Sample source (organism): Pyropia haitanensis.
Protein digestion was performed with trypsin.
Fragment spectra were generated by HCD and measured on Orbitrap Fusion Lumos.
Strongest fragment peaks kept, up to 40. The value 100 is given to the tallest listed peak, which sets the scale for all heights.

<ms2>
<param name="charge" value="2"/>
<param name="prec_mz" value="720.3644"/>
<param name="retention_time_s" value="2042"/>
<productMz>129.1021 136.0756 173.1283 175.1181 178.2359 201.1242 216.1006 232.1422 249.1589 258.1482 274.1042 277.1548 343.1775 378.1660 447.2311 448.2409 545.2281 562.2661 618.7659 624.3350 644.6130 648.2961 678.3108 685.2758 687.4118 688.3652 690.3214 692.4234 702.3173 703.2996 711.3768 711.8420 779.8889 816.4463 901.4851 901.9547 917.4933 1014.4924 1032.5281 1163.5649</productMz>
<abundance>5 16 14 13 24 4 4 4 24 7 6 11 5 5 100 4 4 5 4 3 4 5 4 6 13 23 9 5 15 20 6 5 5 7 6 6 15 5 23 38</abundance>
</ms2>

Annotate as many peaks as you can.
175.1181 y1 +R; 687.4118 y6; 816.4463 y7 +E; 917.4933 y8 +T; 1032.5281 y9 +D; 1163.5649 y10 +M; 277.1548 b2 +YL; 249.1589 a2; 711.8420 parent-NH3++; 136.0756 Y immonium

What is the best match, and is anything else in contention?
YLMDTEGQIITR [99%]

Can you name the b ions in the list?
b2.

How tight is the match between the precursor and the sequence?
Theoretical m/z = 720.3636, thus error = +1.1 ppm.